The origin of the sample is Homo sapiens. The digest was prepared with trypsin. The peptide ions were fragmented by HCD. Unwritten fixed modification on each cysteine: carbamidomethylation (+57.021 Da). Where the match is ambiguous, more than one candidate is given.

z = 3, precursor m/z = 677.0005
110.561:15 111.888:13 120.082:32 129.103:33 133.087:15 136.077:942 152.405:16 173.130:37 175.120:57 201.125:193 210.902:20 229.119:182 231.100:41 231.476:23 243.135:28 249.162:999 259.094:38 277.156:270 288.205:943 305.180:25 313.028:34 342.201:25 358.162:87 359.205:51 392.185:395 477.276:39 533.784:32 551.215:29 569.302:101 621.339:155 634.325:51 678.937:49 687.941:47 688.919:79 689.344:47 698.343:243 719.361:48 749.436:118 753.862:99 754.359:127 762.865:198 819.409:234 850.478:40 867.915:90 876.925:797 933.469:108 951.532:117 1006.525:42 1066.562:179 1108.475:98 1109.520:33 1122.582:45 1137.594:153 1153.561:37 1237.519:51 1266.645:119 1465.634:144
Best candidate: YLDLEEEADTTKAFDLR 0.99
Modifications: none
Chemical formula: C89H137N21O33
Calculated monoisotopic mass: 2027.9688 Da
Explained intensity: 87%
Backbone bonds with an ion: 14 of 16
Species: Homo sapiens
Residues the ladder does not order: A13-D15
Assignments: 175.12 y1 | 288.21 y2 | 621.34 y5 | 749.44 y6 | 850.48 y7 | 951.53 y8 | 1066.56 y9 | 533.78 y9++ | 1137.59 y10 | 569.30 y10++ | 1266.65 y11 | 698.34 y12++ | 762.87 y13++ | 819.41 y14++ | 876.93 y15++ | 933.47 y16++ | 277.16 b2 | 392.19 b3 | 689.34 y12-H2O++ | 753.86 y13-H2O++ | 754.36 y13-NH3++ | 867.92 y15-H2O++ | 249.16 a2 | 201.13 int(LD-CO) | 229.12 int(LD) | 231.10 int(EE-CO) | 243.14 int(LE) | 259.09 int(EE) | 358.16 int(DLE) | 120.08 imm. F | 136.08 imm. Y